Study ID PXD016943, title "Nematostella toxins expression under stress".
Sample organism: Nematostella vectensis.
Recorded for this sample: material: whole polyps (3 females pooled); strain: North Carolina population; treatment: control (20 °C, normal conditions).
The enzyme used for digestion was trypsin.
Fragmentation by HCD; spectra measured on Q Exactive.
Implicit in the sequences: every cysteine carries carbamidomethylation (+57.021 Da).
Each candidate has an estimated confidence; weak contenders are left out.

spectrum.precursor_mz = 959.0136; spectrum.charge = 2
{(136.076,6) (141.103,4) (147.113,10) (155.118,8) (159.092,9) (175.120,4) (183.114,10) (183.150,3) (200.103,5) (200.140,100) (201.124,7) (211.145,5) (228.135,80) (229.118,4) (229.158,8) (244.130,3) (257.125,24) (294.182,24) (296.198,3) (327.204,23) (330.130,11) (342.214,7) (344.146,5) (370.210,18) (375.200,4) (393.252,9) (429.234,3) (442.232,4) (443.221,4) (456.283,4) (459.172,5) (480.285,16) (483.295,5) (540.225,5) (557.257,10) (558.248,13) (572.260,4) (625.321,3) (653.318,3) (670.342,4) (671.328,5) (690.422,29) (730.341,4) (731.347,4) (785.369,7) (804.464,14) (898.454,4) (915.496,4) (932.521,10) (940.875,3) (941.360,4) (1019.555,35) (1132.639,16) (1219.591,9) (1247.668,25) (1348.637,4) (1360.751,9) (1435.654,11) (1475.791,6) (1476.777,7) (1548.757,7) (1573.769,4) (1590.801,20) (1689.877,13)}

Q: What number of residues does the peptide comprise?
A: Length: 17 residues.

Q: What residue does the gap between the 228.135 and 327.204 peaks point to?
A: The observed gap, 99.069, agrees with the residue mass of valine (V), 99.068.

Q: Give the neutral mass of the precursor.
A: Multiplying (m/z − 1.00728) by 2 gives a neutral mass of 1916.013 Da.

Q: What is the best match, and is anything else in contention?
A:
* NIVDDLDLSQNPLSVFK, 99%

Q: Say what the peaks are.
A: 200.140 is a2, 228.135 is b2, 1019.555 is y9, 690.422 is y6, 1247.668 is y11, 294.182 is y2, 327.204 is b3, 1590.801 is y14, 1132.639 is y10, 480.285 is y4, 804.464 is y7, 1689.877 is y15, 330.130 is int VDD, 557.257 is b5, 147.113 is y1, 183.114 is int LS-H2O, 932.521 is y8, 1360.751 is y12, 393.252 is y3, 785.369 is b7, 201.124 is int LS, 1475.791 is y13, 459.172 is int DDLD, 344.146 is int DDL, 211.145 is int PL, 915.496 is y8-NH3, 229.118 is int DL, 670.342 is b6, 898.454 is b8, 442.232 is b4, 1573.769 is y14-NH3, 183.150 is int PL-CO, 653.318 is b6-NH3, 429.234 is int LDLS

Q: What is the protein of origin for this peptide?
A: Phytanoyl-CoA dioxygenase (NEMVEDRAFT_v1g164778, A7S038), residues 38 to 54.

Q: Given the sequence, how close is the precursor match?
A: With a calculated m/z of 959.0018, the error comes to +12.3 ppm.

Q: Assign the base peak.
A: The ion a2 gives the peak at m/z 200.140; it corresponds to the first 2 residues (NI), charge 1+, minus CO.